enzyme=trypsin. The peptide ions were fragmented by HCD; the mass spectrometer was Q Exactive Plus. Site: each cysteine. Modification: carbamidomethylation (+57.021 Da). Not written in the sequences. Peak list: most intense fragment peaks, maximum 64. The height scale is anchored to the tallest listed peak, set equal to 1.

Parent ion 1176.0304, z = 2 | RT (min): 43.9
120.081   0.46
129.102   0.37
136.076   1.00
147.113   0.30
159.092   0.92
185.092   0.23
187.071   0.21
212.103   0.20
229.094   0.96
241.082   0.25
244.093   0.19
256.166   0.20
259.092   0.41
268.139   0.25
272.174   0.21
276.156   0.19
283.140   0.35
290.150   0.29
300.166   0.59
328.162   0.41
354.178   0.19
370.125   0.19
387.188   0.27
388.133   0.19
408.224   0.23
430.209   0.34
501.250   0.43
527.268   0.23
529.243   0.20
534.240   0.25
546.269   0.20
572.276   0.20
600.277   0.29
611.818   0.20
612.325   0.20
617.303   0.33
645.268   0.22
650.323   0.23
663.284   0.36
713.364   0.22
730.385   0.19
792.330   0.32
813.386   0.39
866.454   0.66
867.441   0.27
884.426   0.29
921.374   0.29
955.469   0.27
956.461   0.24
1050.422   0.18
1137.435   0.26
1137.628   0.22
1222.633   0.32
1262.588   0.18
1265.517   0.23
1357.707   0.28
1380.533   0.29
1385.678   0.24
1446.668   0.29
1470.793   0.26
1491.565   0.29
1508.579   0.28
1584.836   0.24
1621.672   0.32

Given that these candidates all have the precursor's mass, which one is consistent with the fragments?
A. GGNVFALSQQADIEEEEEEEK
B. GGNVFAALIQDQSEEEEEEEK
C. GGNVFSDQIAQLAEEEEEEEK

B
Matched b and y ions per candidate: 10 for A, 17 for B and 9 for C.

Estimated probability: 99%
Annotation: 147.113 (y1+); 276.156 (y2+); 534.240 (y4+); 663.284 (y5+); 792.330 (y6+); 921.374 (y7+); 1050.422 (y8+); 1137.435 (y9+); 1265.517 (y10+); 1380.533 (y11+); 1508.579 (y12+); 1621.672 (y13+); 229.094 (b3+); 328.162 (b4+); 546.269 (b6+); 617.303 (b7+); 730.385 (b8+); 129.102 (y1-H2O+); 387.188 (y3-H2O+); 645.268 (y5-H2O+); 1491.565 (y12-NH3+); 529.243 (b6-NH3+); 600.277 (b7-NH3+); 713.364 (b8-NH3+); 300.166 (a4+); 256.166 (internal AAL); 290.150 (internal FAA); 370.125 (internal EEE-H2O); 388.133 (internal EEE); 120.081 (F immonium)